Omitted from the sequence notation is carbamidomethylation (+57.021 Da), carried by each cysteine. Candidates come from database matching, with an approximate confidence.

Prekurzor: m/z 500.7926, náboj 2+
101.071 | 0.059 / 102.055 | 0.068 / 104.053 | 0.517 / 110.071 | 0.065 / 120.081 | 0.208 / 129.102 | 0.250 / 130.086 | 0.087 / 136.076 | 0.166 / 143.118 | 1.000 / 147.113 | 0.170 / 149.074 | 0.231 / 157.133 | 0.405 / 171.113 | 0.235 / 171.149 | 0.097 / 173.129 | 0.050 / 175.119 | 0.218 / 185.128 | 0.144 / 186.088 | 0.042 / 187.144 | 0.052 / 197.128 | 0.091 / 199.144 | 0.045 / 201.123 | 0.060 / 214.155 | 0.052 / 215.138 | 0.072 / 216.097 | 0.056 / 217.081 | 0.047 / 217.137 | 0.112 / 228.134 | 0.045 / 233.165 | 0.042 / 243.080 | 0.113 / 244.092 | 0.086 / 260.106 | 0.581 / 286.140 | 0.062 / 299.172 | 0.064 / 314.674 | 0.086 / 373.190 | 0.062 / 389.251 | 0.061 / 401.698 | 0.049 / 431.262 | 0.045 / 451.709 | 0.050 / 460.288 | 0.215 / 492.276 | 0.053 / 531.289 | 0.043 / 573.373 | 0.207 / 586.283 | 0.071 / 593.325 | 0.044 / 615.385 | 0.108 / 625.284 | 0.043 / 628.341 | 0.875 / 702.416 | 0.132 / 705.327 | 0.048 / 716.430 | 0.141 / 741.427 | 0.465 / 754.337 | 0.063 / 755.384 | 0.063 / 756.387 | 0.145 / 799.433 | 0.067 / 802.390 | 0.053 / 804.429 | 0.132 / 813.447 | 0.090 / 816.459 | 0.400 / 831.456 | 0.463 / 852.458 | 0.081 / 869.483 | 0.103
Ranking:
1. ALNELATLR, very strong, 99%
Modifications: none; Formula: C43H77N13O14; Error: -0.6 ppm; Backbone bonds with an ion: 6 of 8; Protein: L-glyceraldehyde 3-phosphate reductase (DWX27_13705, A0A3E4KWL0); Protein positions: 269-277; Taxon: Bacteroides intestinalis
What each peak is: [(175.119, "y1"), (389.251, "y3"), (460.288, "y4"), (573.373, "y5"), (702.416, "y6"), (816.459, "y7"), (185.128, "b2"), (299.172, "b3"), (799.433, "y7-NH3"), (157.133, "a2"), (492.276, "p-NH3++"), (102.055, "imm(E)")]
Probable second peptide in the scan: MQLPNIER [z=2] - b2 260.106, b3 373.190, y4 531.289, y5 628.341, y6 741.427, y7 869.483

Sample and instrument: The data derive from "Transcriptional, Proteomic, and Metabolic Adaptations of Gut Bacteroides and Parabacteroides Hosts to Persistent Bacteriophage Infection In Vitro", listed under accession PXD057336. The protein sample was treated with trypsin for digestion. Acquired on Orbitrap Exploris 480 with HCD.